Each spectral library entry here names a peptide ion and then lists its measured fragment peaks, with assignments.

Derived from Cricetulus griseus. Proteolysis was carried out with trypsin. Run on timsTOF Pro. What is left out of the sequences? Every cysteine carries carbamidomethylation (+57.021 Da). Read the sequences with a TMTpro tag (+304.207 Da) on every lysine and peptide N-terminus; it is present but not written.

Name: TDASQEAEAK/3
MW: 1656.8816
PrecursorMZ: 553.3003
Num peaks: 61
105.065 24
110.064 43
141.068 57
153.066 46
155.082 88
156.081 16
169.081 16
171.092 11
173.094 86
181.065 32
203.104 71
216.095 23
221.112 12
225.136 33
230.171 19
239.093 29
241.086 21
251.247 790
255.249 816
257.256 999
261.270 882
263.278 779
265.284 776
299.182 24
305.215 24 tag ion
317.168 23
331.176 18
333.155 32
335.129 24
339.696 11
340.190 12
343.242 27
362.248 10
388.271 20
406.261 50 b1
423.292 12
451.320 135 y1
520.284 25
521.288 306 b2
522.350 223 y2
564.329 53 a3
574.311 11 b3-H2O
591.340 15
592.326 323 b3
633.393 26 y3-H2O
643.329 10
651.377 165
661.344 188 b4-H2O
678.369 18
679.354 196 b4
696.387 18
721.436 11
722.438 42 y4
779.425 37 a5
789.403 18 b5-H2O
807.415 72 b5
873.424 18
892.454 24
899.630 25
908.470 13
936.456 33 b6
Match confidence: confident